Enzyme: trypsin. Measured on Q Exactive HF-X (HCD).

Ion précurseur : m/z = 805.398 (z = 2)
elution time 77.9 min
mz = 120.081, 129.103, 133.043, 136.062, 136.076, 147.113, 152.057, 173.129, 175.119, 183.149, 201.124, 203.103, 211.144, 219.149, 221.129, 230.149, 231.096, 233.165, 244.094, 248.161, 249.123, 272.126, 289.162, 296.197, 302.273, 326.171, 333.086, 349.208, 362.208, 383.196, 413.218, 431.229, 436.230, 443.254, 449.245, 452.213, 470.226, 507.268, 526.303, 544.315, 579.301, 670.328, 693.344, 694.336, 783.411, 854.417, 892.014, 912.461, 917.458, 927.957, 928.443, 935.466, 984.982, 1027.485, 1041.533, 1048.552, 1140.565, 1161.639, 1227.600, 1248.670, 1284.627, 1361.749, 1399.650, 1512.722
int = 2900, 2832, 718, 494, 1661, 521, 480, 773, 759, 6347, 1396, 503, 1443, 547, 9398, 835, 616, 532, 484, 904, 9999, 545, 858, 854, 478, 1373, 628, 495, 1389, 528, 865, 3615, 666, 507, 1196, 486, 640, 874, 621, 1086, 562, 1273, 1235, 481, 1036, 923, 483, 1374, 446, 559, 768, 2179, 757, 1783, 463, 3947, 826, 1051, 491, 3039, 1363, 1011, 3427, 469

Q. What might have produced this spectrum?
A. PIDGSIDELYAFGGR, 0.99

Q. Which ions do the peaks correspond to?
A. 120.081 Imm-F; 136.076 Imm-Y; 175.119 y1; 183.149 a2; 211.144 b2; 289.162 y3; 326.171 b3; 383.196 b4; 436.230 y4; 452.213 b5-H2O; 470.226 b5; 507.268 y5; 670.328 y6; 783.411 y7; 912.461 y8; 1027.485 y9; 1140.565 y10; 1227.600 y11; 1284.627 y12; 1399.650 y13; 1512.722 y14

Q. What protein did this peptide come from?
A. Alkaline phosphatase (Esi_0016_0048, D7FLI4), residues 347 to 361.

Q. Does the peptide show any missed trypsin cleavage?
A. None.